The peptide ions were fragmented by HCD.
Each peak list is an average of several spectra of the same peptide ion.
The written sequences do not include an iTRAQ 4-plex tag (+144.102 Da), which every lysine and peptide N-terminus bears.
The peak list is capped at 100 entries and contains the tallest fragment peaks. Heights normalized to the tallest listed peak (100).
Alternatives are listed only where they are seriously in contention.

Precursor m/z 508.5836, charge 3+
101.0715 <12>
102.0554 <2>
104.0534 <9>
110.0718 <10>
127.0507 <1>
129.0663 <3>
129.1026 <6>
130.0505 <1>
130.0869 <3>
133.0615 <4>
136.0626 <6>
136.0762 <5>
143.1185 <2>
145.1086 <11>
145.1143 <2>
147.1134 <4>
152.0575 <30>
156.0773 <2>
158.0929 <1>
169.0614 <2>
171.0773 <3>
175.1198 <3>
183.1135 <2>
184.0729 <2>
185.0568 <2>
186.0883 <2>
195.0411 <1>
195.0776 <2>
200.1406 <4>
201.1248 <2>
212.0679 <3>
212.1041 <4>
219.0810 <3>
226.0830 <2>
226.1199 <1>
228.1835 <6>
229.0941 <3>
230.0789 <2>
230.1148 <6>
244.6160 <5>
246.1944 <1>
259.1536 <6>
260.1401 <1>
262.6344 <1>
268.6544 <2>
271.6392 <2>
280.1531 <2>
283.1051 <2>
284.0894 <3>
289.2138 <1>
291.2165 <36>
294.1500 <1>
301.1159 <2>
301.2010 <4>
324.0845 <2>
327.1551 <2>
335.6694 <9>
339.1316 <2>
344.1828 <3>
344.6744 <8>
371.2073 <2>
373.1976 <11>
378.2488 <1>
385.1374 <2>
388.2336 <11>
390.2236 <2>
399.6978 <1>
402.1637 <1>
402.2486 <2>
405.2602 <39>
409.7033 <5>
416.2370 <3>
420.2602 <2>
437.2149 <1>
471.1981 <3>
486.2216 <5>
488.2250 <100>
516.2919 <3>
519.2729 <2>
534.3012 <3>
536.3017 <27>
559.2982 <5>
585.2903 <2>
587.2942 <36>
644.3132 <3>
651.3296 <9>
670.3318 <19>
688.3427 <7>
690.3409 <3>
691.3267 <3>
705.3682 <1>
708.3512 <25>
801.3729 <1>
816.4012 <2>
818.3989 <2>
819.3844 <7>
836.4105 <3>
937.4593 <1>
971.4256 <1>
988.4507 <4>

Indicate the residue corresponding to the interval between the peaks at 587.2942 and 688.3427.
Between the peaks lies a gap of 101.0485, matching threonine (T), for which the residue mass is 101.0477.

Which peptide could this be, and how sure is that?
NNDVTQGDMNK
Estimated confidence: very high, 99%

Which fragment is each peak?
101.0715,immonium Q
104.0534,immonium M
145.1086,cleaved tag
158.0929,int. QG-CO
183.1135,int. VT-H2O
186.0883,int. QG
201.1248,int. VT
212.1041,int. TQ-H2O
230.0789,int. ND
230.1148,int. TQ
259.1536,b1
260.1401,y3-NH3^2+
268.6544,y3^2+
291.2165,y1
301.1159,int. QGD
373.1976,b2
388.2336,y2-NH3
402.1637,int. TQGD
405.2602,y2
409.7033,y6-H2O^2+
471.1981,b3-NH3
488.2250,b3
519.2729,y3-NH3
536.3017,y3
559.2982,a4
587.2942,b4
651.3296,y4
670.3318,b5-H2O
688.3427,b5
690.3409,y5-H2O
691.3267,y5-NH3
708.3512,y5
816.4012,b6
818.3989,y6-H2O
819.3844,y6-NH3
836.4105,y6
937.4593,y7
971.4256,b8-NH3
988.4507,b8

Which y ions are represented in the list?
y1, y2, y3, y4, y5, y6 and y7.

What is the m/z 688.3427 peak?
The ion observed at m/z 688.3427 is b5. It represents the first 5 residues (NNDVT), charge 1+.

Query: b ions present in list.
b1, b2, b3, b4, b5, b6 and b8.